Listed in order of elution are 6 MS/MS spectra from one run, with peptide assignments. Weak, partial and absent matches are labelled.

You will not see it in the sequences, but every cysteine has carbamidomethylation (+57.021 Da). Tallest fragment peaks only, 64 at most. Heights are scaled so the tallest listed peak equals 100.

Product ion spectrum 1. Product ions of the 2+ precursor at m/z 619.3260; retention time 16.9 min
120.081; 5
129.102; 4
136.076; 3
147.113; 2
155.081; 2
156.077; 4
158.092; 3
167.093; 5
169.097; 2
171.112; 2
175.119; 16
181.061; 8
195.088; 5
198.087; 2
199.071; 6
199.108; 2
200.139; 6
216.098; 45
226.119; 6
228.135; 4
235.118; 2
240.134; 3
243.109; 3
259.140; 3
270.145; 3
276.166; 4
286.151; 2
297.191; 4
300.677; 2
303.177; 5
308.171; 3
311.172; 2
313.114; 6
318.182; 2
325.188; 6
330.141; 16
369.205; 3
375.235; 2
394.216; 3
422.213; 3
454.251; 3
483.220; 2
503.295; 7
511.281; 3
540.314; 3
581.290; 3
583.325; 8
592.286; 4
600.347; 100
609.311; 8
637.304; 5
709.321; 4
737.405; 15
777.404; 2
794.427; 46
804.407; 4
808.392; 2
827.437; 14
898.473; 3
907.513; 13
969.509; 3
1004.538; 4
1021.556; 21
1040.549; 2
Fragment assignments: 155.081 = PG internal, 158.092 = y1-NH3, 167.093 = GH-CO internal, 171.112 = LG internal, 175.119 = y1, 195.088 = GH internal, 198.087 = b2-H2O, 199.071 = b2-NH3, 200.139 = NL-CO internal, 216.098 = b2, 226.119 = PGA internal, 228.135 = NL internal, 235.118 = HP internal, 243.109 = QN internal, 259.140 = y2-NH3, 276.166 = y2, 300.677 = y6++, 308.171 = LGH internal, 313.114 = b3-NH3, 325.188 = PGAV internal, 330.141 = b3, 369.205 = y7++, 375.235 = y3, 422.213 = NLGH internal, 483.220 = b5-NH3, 503.295 = y5, 511.281 = y10++, 583.325 = y6-NH3, 600.347 = y6, 609.311 = a6, 637.304 = b6, 737.405 = y7, 777.404 = y8-NH3, 794.427 = y8, 907.513 = y9, 1021.556 = y10
Possible sequences:
1. SQNLGHPGAVTR via the M+1 peak	99%
Modifications: none; Formula: C51H85N19O17; Calculated monoisotopic mass: 1235.6371 Da; Residues whose order the peaks leave open: S1-Q2, G8-A9

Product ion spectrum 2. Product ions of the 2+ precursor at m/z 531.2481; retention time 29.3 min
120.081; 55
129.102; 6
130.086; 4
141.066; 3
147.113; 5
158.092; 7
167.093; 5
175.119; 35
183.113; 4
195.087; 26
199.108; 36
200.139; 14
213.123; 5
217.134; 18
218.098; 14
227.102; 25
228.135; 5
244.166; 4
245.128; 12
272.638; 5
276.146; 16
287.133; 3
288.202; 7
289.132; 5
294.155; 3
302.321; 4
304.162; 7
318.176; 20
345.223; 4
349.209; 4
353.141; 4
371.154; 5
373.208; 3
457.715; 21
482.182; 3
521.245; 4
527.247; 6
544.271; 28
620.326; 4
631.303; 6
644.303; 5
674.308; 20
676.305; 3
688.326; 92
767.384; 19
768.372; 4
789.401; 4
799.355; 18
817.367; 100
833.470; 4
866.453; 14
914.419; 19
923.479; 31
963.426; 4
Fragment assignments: 120.081 = F immonium, 158.092 = y1-NH3, 175.119 = y1, 199.108 = PE-CO internal, 217.134 = a2, 227.102 = PE internal, 245.128 = b2, 272.638 = y4++, 287.133 = y2-NH3, 304.162 = y2, 371.154 = PEGS internal, 457.715 = y8++, 527.247 = y4-NH3, 544.271 = y4, 631.303 = y5, 688.326 = y6, 799.355 = y7-H2O, 817.367 = y7, 914.419 = y8
Possible sequences:
1. FPEGSPE(+14.02)ER	70%
2. FPEGSPEE(+14.02)R	15%

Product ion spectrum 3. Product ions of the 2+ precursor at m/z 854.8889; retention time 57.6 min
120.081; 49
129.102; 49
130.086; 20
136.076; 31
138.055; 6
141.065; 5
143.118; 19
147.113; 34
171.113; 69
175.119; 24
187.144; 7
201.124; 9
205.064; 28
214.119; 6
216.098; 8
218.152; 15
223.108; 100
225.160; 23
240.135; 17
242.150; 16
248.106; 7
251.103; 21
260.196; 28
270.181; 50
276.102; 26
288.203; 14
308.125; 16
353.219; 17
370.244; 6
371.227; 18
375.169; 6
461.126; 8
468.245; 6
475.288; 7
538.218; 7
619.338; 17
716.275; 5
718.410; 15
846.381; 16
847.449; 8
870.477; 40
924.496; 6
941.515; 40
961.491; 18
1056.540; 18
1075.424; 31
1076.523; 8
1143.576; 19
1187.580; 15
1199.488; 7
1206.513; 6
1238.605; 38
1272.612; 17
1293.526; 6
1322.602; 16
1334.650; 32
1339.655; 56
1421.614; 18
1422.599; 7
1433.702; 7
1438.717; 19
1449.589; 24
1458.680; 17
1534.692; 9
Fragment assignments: 120.081 = F immonium, 129.102 = y1-H2O, 130.086 = y1-NH3, 136.076 = Y immonium, 147.113 = y1, 223.108 = a2, 251.103 = b2, 260.196 = y2, 308.125 = b3, 370.244 = y3-H2O, 371.227 = y3-NH3, 475.288 = y4, 846.381 = p-NH3++, 1272.612 = y11, 1449.589 = b13, 1458.680 = y13
Possible sequences:
1. SYGEEGQLNSFSQLK with a sodium ion in place of a proton (+21.982 Da) (unlocalised)	40%
2. something else	60%

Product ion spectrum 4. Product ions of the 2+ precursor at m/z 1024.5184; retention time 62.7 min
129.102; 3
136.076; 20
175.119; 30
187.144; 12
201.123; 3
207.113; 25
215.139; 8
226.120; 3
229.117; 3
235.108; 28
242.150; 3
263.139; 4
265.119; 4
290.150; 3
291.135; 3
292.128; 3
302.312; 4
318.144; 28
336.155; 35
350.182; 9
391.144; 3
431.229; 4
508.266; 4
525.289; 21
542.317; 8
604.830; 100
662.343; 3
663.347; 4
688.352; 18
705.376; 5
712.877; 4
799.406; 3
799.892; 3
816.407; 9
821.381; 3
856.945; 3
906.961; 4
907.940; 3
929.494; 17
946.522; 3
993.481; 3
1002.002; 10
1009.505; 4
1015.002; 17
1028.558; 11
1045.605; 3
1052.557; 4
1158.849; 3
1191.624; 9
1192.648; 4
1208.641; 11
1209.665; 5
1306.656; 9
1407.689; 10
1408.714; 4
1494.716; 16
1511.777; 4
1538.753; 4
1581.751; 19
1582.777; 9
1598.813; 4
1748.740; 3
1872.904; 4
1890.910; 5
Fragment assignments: 136.076 = Y immonium, 175.119 = y1, 187.144 = TL-CO internal, 201.123 = LS internal, 207.113 = a2, 215.139 = TL internal, 235.108 = b2, 242.150 = LQ internal, 263.139 = YV internal, 265.119 = YT internal, 292.128 = QY internal, 318.144 = b3-H2O, 336.155 = b3, 391.144 = SSTD internal, 431.229 = b4-H2O, 525.289 = y4-NH3, 542.317 = y4, 604.830 = y9++, 662.343 = y10++, 688.352 = y5-NH3, 705.376 = y5, 712.877 = y11++, 799.892 = y13++, 816.407 = y6-NH3, 821.381 = b8-H2O, 906.961 = y15++, 929.494 = y7-NH3, 946.522 = y7, 1015.002 = p-H2O++, 1028.558 = y8-NH3, 1045.605 = y8, 1191.624 = y9-NH3, 1208.641 = y9, 1306.656 = y10-NH3, 1407.689 = y11-NH3, 1494.716 = y12-NH3, 1511.777 = y12, 1581.751 = y13-NH3, 1598.813 = y13, 1872.904 = b16
Possible sequences:
1. AYTLSSTDYVLQYPNRR via the M+1 peak	99%
Modifications: none; Formula: C91H139N25O29; Calculated monoisotopic mass: 2046.0171 Da; Residues whose order the peaks leave open: A1-Y2, L11-Q12, P14-R16

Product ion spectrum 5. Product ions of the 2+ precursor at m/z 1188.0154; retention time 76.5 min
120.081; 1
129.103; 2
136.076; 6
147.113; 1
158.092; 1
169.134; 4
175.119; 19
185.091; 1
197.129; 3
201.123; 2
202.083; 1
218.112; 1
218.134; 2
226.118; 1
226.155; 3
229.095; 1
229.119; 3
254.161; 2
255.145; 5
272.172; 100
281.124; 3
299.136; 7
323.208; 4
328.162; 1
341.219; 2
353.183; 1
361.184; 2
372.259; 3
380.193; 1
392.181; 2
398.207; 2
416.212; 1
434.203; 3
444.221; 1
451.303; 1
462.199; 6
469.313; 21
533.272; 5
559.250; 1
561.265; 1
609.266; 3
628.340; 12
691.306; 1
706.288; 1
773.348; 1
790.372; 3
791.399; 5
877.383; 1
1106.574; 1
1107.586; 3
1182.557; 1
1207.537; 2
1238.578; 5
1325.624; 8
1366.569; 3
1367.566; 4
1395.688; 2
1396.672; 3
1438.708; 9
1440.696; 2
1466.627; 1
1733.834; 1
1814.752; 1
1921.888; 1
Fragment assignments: 120.081 = F immonium, 136.076 = Y immonium, 158.092 = y1-NH3, 169.134 = a2, 175.119 = y1, 185.091 = PS internal, 197.129 = b2, 202.083 = SN internal, 254.161 = y2-H2O, 255.145 = y2-NH3, 272.172 = y2, 281.124 = PSN-H2O internal, 299.136 = PSN internal, 380.193 = b4-H2O, 398.207 = b4, 444.221 = y4, 462.199 = PSNY internal, 533.272 = a5, 559.250 = y5, 561.265 = b5, 609.266 = PSNYF internal, 691.306 = b6-NH3, 877.383 = y8, 1207.537 = y11, 1367.566 = y12, 1466.627 = y13, 1814.752 = y16
Possible sequences:
1. VPSNYFNSVCGLCGNFN(+0.98)GDPR	98%
Modifications: deamidation on N17; Formula: C101H147N29O34S2; Calculated monoisotopic mass: 2374.0107 Da; Residues whose order the peaks leave open: V1-P2, S3-N4, F6-S8, G11-C13, G14-F16, G18-D19

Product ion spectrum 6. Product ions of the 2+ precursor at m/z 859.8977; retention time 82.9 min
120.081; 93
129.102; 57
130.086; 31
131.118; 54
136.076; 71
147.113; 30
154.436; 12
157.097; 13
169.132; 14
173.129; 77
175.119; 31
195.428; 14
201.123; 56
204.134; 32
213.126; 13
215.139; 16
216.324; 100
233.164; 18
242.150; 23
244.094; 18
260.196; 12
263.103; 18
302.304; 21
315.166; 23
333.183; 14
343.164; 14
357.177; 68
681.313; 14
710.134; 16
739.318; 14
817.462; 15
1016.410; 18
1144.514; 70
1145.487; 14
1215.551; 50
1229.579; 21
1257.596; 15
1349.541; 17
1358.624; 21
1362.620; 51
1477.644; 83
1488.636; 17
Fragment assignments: 120.081 = F immonium, 129.102 = y1-H2O, 130.086 = y1-NH3, 147.113 = y1, 204.134 = y2, 215.139 = TI internal, 242.150 = b2, 244.094 = QD internal, 263.103 = DF internal, 315.166 = y3-H2O, 357.177 = b3, 739.318 = y13++, 1144.514 = y10, 1215.551 = y11, 1362.620 = y12, 1477.644 = y13
Possible sequences:
1. LQDFASTIEVMEEGK + a sodium ion in place of a proton (+21.982 Da) (site open)	90%

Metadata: The sample was prepared from Mus musculus. Recorded for this sample: material: prostate; treatment: untreated; time: 8 weeks. The peptides come from proteins digested with trypsin. Spectra were recorded on Q Exactive using HCD fragmentation.